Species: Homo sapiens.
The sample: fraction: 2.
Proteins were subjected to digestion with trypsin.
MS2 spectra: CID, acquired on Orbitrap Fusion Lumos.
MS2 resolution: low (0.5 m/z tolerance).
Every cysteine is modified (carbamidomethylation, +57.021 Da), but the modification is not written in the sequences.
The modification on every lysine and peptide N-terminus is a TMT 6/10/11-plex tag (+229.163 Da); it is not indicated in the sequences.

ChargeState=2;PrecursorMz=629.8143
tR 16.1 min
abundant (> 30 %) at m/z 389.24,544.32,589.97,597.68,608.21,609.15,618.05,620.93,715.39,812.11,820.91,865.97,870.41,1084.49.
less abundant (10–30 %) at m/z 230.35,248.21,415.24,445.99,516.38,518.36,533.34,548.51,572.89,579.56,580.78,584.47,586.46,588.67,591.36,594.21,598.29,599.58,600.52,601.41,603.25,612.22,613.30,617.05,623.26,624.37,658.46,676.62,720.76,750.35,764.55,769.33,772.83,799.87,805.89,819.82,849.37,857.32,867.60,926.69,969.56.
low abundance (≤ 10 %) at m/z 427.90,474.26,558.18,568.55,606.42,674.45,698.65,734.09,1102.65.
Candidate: GQEGPGDVDR
Assignment confidence: 0.99
Modifications: only the fixed ones
Calculated mass: 1257.6152 Da
Precursor mass error: -0.9 ppm
Share of listed intensity explained: 31%
Backbone bonds with an ion: 6 of 9
Fragment annotation: 389.24 [y3] | 415.24 [b2] | 516.38 [a3] | 544.32 [b3] | 601.41 [b4] | 620.93 [precursor-18^2] | 658.46 [y6] | 715.39 [y7] | 870.41 [b7] | 969.56 [b8] | 1084.49 [b9]